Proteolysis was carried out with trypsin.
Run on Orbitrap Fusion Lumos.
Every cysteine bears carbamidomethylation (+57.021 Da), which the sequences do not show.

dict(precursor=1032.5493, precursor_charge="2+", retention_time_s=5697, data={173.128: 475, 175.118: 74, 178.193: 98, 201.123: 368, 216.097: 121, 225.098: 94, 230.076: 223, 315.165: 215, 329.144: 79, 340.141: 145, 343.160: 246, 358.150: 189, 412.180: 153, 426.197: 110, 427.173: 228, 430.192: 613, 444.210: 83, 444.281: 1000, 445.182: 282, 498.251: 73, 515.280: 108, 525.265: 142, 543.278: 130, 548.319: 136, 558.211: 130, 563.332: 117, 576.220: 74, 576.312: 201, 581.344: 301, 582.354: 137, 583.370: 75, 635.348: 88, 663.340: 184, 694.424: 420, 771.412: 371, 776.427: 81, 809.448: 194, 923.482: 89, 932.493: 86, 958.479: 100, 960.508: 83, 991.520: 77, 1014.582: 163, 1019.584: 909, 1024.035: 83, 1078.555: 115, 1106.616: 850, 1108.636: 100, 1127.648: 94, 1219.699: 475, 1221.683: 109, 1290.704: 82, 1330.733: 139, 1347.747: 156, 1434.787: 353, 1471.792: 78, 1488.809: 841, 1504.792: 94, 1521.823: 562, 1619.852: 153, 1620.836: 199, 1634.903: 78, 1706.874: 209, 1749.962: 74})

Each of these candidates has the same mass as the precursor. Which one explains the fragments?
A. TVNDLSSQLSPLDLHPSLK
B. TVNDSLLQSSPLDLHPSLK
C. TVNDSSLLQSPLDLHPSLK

(A)

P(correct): 99%
Peak annotations:
  173.128 a2
  201.123 b2
  216.097 internal-SQ
  230.076 internal-ND
  315.165 b3
  329.144 internal-VND
  343.160 internal-NDL
  412.180 b4-H2O
  430.192 b4
  444.281 y4
  515.280 a5
  525.265 b5-H2O
  543.278 b5
  563.332 y5-H2O
  576.312 internal-PLDLH
  581.344 y5
  694.424 y6
  809.448 y7
  923.482 y17-H2O^2
  932.493 y17^2
  958.479 b9
  1019.584 y9
  1024.035 p-NH3^2
  1106.616 y10
  1219.699 y11
  1330.733 y12-NH3
  1347.747 y12
  1434.787 y13
  1504.792 y14-NH3
  1521.823 y14
  1634.903 y15
Another precursor seems to contribute: GYHSMPTYLNSLNNAILR, 2+, precursor 1032.52. Ions: y1 175.118, b3 358.150, b4 445.182, b5 576.220, y10 1127.648, y11 1290.704, y13 1488.809, y14 1619.852, y15 1706.874